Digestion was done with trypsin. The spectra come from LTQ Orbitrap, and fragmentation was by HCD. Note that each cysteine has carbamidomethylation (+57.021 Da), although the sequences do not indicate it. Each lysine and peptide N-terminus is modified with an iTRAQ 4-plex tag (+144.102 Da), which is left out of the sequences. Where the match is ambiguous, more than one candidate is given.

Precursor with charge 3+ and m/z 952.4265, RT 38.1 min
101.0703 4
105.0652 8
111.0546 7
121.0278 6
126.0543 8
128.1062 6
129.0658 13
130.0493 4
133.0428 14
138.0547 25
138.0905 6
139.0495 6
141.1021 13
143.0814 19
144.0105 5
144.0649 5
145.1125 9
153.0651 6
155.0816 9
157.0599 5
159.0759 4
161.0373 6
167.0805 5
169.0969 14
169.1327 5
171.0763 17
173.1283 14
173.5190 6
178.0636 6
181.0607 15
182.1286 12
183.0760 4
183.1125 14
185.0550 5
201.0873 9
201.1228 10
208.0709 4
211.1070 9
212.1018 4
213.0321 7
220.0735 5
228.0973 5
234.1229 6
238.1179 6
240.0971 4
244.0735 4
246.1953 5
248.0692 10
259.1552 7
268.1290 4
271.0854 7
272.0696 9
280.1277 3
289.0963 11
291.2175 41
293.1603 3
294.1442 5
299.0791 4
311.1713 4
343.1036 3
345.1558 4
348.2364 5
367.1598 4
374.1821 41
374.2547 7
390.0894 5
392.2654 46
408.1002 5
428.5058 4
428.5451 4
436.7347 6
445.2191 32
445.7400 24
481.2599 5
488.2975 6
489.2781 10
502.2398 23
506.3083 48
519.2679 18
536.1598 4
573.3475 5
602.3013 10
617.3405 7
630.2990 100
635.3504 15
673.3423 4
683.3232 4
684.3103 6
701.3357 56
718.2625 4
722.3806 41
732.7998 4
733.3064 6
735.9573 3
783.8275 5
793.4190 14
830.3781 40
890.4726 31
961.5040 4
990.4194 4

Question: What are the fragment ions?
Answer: y1 +K (291.2175) | y2 +T (392.2654) | y3 +N (506.3083) | y4 +E (635.3504) | y5 +S (722.3806) | y6 +A (793.4190) | y7 +P (890.4726) | y7++ (445.7400) | y8 +A (961.5040) | y8++ (481.2599) | b1 +N (259.1552) | b2 +D (374.1821) | b3 +A (445.2191) | b4 +G (502.2398) | b5 +Q (630.2990) | b6 +A (701.3357) | b7 +E (830.3781) | b8 +C (990.4194) | y2-H2O (374.2547) | y3-H2O (488.2975) | y3-NH3 (489.2781) | y4-H2O (617.3405) | y7-H2O++ (436.7347) | b6-H2O (683.3232) | b6-NH3 (684.3103) | a5 (602.3013) | a6 (673.3423) | AG internal (129.0658) | AP-CO internal (141.1021) | AS internal (159.0759) | AP internal (169.0969) | VT-CO internal (173.1283) | AE-H2O internal (183.0760) | VT-H2O internal (183.1125) | AE internal (201.0873) | VT internal (201.1228) | CS internal (248.0692) | CQ internal (289.0963) | CSC-H2O internal (390.0894) | CSC internal (408.1002) | CSCQ internal (536.1598) | immonium Q (101.0703) | immonium C(cam) (133.0428)

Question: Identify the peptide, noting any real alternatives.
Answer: NDAGQAECSCQVTVDDAPASENTK
Confidence: almost certain

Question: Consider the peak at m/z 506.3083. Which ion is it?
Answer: m/z 506.3083 = y3; the last 3 residues (NTK), charge 1+.

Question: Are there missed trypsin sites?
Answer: None were missed.

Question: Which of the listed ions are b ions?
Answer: b1, b2, b3, b4, b5, b6, b7 and b8.

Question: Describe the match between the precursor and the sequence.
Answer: The calculated value is m/z 952.4269, and the resulting error is -0.4 ppm.